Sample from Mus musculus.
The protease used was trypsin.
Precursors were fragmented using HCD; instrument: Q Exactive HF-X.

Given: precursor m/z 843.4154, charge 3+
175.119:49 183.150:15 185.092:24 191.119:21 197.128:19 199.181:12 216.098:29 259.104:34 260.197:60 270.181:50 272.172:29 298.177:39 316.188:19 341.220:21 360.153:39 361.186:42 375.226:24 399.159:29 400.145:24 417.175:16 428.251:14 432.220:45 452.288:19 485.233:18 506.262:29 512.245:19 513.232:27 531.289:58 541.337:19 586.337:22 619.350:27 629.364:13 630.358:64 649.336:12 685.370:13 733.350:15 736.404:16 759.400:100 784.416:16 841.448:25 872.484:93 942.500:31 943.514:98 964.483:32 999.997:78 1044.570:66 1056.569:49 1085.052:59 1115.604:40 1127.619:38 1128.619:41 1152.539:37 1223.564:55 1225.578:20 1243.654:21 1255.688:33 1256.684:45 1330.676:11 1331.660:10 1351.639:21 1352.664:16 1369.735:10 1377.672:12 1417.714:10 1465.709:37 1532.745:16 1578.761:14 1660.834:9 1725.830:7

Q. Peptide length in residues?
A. 24 residues long.

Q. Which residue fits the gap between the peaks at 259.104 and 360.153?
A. Observed difference: 101.049. Matching residue: threonine (T). Residue mass: 101.048.

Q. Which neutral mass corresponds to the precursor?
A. 2527.224 Da. Working: subtract the proton mass 1.00728 from the m/z, then multiply by 3.

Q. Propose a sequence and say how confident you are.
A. SGNTGIATTFINKACDESVLMDLK (confidence 99%)

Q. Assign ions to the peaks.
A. 259.104 is b3, 260.197 is y2, 360.153 is b4, 375.226 is y3, 399.159 is b5-H2O, 400.145 is b5-NH3, 417.175 is b5, 506.262 is y4, 512.245 is b6-H2O, 513.232 is b6-NH3, 619.350 is y5, 733.350 is y13 2+, 964.483 is y17 2+, 999.997 is y18 2+, 1085.052 is y20 2+, 1152.539 is y10, 1223.564 is y11, 1351.639 is y12, 1465.709 is y13, 1578.761 is y14, 1725.830 is y15